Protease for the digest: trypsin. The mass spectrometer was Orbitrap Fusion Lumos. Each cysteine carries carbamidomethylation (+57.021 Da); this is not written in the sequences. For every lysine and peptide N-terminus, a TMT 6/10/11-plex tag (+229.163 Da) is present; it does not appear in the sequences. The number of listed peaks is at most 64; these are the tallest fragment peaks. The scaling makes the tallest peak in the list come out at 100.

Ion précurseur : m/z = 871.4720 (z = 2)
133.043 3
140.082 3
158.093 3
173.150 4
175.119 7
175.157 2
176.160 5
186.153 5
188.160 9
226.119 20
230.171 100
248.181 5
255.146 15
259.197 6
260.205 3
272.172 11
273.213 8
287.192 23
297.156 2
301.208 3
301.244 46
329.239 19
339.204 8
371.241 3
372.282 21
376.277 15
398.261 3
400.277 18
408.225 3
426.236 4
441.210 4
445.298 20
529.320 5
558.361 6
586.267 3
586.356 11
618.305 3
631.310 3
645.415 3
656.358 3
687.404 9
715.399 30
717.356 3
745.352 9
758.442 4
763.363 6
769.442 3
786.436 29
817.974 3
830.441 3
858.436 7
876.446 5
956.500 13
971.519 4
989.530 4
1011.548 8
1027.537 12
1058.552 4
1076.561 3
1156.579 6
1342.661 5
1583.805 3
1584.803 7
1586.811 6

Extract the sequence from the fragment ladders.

The 2+ precursor at m/z 871.4720 corresponds to a neutral mass of 1740.929 Da.

The y series is read from the C-terminus and starts from water plus a proton (19.018):
y1 175.119: +156.101 = R
y2 272.172: +97.053 = P
y3 371.241: +99.069 = V
y5 618.305: +247.064 = a gap that fits C(+57.02) + S (order open)
y? 956.500: +338.195 = a gap that this step does not resolve
y? 1027.537: +71.037 = A
y? 1156.579: +129.042 = E
y? 1342.661: +186.082 = W
Interval from the last y ion to the full peptide (MH+): 399.28 = a gap that fits A + V, or G + L/I, after taking off the terminal +229.16 (order open)

b ladder, read from the N-terminal end, beginning with a proton (1.007):
b1 287.192: +286.185 = G with the terminal +229.16
b2 400.277: +113.085 = L/I
b3 586.356: +186.079 = W
b4 715.399: +129.043 = E
b5 786.436: +71.037 = A
b7 1011.548: +225.112 = a gap that fits P + Q (order open)

Between the cleavages of b 1011.548 and y 618.305, by the precursor mass: 113.09 = L/I

Partial sequence: GLWEA[225.112]L[247.064]VPR. I and L are not distinguished.

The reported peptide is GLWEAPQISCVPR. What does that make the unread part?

The gap of 225.112 is PQ, calculated 225.111.
The gap of 247.064 is SC(cam), calculated 247.063.
Peptide mass: 1740.918 Da (calculated).

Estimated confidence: 99%
Peak annotations: 133.043 immonium C(cam); 158.093 y1-NH3; 175.119 y1; 230.171 cleaved tag; 255.146 y2-NH3; 259.197 a1; 272.172 y2; 287.192 b1; 297.156 int APQ; 339.204 int PQI; 371.241 y3; 372.282 a2; 400.277 b2; 426.236 int PQIS; 558.361 a3; 586.267 int PQISC; 586.356 b3; 618.305 y5; 687.404 a4; 715.399 b4; 758.442 a5; 786.436 b5; 956.500 y8; 1011.548 b7; 1027.537 y9; 1156.579 y10; 1342.661 y11